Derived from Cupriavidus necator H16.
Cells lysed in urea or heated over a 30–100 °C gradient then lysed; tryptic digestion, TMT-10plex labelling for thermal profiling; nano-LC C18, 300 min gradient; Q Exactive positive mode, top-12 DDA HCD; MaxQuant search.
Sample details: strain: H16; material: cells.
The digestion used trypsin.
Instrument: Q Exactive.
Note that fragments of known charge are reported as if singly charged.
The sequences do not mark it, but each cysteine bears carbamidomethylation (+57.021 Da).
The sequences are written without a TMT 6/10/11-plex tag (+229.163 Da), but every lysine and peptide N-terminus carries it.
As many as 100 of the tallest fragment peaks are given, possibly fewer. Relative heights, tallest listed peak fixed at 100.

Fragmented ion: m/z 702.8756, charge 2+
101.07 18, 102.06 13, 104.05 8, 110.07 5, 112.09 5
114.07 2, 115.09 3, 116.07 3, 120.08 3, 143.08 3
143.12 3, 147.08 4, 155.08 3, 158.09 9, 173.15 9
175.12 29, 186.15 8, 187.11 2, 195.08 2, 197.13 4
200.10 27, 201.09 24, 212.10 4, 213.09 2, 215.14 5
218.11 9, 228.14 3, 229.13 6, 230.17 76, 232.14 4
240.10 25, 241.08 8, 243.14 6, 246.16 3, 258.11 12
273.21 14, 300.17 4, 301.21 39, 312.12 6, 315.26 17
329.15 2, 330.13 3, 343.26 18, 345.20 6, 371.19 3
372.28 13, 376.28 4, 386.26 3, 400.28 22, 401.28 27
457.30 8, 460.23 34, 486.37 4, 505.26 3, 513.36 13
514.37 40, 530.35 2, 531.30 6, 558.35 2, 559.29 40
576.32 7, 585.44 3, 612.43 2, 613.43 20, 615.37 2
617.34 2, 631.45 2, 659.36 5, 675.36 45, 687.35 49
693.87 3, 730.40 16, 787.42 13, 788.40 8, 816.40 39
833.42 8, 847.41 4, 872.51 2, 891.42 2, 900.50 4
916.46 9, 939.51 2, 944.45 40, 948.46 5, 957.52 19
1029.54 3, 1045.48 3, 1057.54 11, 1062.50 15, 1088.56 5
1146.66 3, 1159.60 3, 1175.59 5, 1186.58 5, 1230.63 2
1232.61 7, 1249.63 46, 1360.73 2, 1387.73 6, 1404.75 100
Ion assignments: y1 +R = 175.12; y2 +A = 246.16; y5 +GMA = 505.26; y7 +GL = 675.36; y9 +GD = 847.41; y10 +T = 948.46; y11 +N = 1062.50; b1 +I = 343.26; b2 +N = 457.30; b3 +T = 558.35; b4 +G = 615.37; b5 +D = 730.40; b6 +G = 787.42; b7 +L = 900.50; b8 +G = 957.52; b9 +M = 1088.56; b10 +A = 1159.60; b11 +A = 1230.63; y1-NH3 = 158.09; y2-NH3 = 229.13; y3-NH3 = 300.17; y11-NH3 = 1045.48; b8-H2O = 939.51; a1 = 315.26; a3 = 530.35; a7 = 872.51; precursor-H2O++ = 693.87; precursor = 1404.75; internal GLG = 228.14; Imm-M = 104.05; Imm-R-NH3 = 112.09; tag ion = 230.17
Ranked matches:
  INTGDGLGMAAR [99%]
Chemical formula: C55[13C]4H102N17[15N]O19S | Monoisotopic mass: 1403.7394 Da | Error: -1.9 ppm | Matched intensity: 36% | Bond coverage: 11 of 11 | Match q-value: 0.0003 | Source protein: Succinate dehydrogenase flavoprotein subunit (sdhA, Q0K8F9) | Neutral mass: 1403.737 Da | Termini: one end was not made by the enzyme